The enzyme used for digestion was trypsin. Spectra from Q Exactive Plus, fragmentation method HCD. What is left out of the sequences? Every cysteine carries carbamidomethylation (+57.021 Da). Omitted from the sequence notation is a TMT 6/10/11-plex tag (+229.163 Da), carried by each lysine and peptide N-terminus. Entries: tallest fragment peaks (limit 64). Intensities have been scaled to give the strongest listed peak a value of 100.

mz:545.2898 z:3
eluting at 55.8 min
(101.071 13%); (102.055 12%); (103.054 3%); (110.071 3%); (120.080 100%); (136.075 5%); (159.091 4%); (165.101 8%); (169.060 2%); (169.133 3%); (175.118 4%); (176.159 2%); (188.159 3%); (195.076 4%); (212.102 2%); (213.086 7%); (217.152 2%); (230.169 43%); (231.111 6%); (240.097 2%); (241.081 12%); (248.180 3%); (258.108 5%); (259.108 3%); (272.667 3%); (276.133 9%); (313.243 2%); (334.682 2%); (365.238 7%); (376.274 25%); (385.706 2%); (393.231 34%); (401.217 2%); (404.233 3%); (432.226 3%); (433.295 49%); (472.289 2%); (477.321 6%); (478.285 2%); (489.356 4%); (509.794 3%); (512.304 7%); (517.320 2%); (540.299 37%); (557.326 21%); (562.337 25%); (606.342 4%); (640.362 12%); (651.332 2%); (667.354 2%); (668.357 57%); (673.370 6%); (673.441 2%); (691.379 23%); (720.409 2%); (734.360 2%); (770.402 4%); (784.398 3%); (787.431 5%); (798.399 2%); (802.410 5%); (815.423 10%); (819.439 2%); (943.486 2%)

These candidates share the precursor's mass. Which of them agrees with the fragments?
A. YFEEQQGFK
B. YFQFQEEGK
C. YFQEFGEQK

Answer: B

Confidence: 0.99
What each peak is: 376.27 [y(1)+], 433.30 [y(2)+], 217.15 [y(2)++], 562.34 [y(3)+], 691.38 [y(4)+], 819.44 [y(5)+], 393.23 [b(1)+], 540.30 [b(2)+], 668.36 [b(3)+], 815.42 [b(4)+], 943.49 [b(5)+], 272.67 [y(3)-H2O++], 673.37 [y(4)-H2O+], 802.41 [y(5)-NH3+], 401.22 [y(5)-H2O++], 651.33 [b(3)-NH3+], 798.40 [b(4)-NH3+], 365.24 [a(1)+], 512.30 [a(2)+], 640.36 [a(3)+], 787.43 [a(4)+], 240.10 [int. QE-H2O], 258.11 [int. QE], 276.13 [int. FQ], 101.07 [imm. Q], 102.06 [imm. E], 120.08 [imm. F], 136.08 [imm. Y], 230.17 [tag ion]